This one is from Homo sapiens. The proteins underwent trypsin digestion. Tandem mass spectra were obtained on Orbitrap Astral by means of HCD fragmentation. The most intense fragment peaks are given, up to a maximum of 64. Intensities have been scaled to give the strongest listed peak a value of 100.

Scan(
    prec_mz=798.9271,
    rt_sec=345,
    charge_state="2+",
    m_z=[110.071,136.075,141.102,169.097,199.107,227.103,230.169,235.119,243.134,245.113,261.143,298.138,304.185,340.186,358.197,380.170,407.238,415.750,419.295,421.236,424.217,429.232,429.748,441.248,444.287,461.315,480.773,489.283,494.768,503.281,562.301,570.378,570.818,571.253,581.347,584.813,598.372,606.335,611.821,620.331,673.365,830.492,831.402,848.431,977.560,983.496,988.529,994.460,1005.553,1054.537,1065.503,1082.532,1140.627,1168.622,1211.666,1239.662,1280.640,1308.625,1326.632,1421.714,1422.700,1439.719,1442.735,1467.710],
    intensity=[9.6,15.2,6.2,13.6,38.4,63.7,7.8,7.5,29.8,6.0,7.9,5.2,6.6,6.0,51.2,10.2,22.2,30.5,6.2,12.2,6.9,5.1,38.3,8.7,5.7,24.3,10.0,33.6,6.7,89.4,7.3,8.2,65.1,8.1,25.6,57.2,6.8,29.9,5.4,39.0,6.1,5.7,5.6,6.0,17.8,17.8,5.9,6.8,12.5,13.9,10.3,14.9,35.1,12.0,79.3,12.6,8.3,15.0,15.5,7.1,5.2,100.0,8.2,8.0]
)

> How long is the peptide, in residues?
Peptide length = 10 residues.

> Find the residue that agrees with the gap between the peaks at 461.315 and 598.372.
Difference 137.057, in line with histidine (H) (residue mass 137.059).

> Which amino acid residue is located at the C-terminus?
Leucine or isoleucine (L/I).

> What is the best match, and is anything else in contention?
{"(tmtpro)-RHPYFYAPEL": 0.99}

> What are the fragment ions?
- y(2), 261.143
- y(3), 358.197
- y(4), 429.232
- b(1), 461.315
- b(2), 598.372
- b(5), 1005.553
- b(5)(2+), 503.281
- b(6), 1168.622
- b(6)(2+), 584.813
- b(7), 1239.662
- b(7)(2+), 620.331
- y(2)-H2O, 243.134
- y(3)-H2O, 340.186
- b(2)-NH3, 581.347
- b(5)-NH3, 988.529
- b(5)-NH3(2+), 494.768
- b(7)-NH3(2+), 611.821
- a(2), 570.378
- a(5), 977.560
- a(6), 1140.627
- a(7), 1211.666
- int. APE, 298.138
- int. PYFY, 571.253
- Imm-H, 110.071
- Imm-Y, 136.075

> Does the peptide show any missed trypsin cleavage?
Total missed: 1 (after R1).

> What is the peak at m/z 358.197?
Assignment for m/z 358.197: y(3), i.e. the last 3 residues (PEL), charge 1+.